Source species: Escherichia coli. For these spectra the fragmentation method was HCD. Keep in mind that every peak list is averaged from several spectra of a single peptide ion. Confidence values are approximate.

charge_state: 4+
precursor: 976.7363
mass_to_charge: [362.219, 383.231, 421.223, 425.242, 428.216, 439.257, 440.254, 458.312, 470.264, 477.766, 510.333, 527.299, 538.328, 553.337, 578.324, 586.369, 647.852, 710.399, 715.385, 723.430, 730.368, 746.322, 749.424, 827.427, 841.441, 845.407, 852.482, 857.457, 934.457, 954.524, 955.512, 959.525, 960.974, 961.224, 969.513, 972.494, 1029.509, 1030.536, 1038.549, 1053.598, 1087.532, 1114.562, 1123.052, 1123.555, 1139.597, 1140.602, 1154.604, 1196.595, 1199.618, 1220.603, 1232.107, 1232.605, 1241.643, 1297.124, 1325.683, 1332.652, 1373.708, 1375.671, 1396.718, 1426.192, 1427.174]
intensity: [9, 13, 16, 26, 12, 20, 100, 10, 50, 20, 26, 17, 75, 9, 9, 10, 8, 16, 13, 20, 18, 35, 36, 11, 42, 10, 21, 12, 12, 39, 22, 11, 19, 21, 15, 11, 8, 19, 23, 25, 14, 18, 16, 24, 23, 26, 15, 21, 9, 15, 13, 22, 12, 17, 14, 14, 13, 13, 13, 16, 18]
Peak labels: {"y_4": 458.312, "y_5 +Q": 586.369, "y_6 +H": 723.430, "y_6 2+": 362.219, "y_7 +E": 852.482, "y_8 +W": 1038.549, "y_9 +T": 1139.597, "y_10 +W": 1325.683, "y_11 +A": 1396.718, "y_17 2+": 1087.532, "y_18 2+ +A": 1123.052, "y_19 2+ +F": 1196.595, "y_20 2+ +A": 1232.107, "y_23 2+ +SAE": 1375.671, "y_24 2+ +T": 1426.192, "b_8": 710.399, "b_9 +M": 841.441, "b_9 2+": 421.223, "b_10 +L": 954.524, "b_10 2+": 477.766, "b_11 +V": 1053.598, "b_11 2+": 527.299, "b_14-H2O 2+": 647.852, "prec-NH3 4+": 972.494, "b_10 iso1": 955.512, "y_18 2+ iso1": 1123.555, "y_9 iso1": 1140.602, "y_20 2+ iso1": 1232.605}
Rank 1: LRPSGAAGMLVTSAEAFADYQKNEAWTWEHQALVR (99%)
Elemental formula: C174H263N49O52S; Intensity explained: 42%; Backbone bonds with an ion: 17 of 34; Protein match: Bifunctional glutamine synthetase adenylyltransferase/adenylyl-removing enzyme (glnE, P30870); Species: Escherichia coli; Stretches of unproven order: L1-G8, S13-E15, D19-E24, A32-R35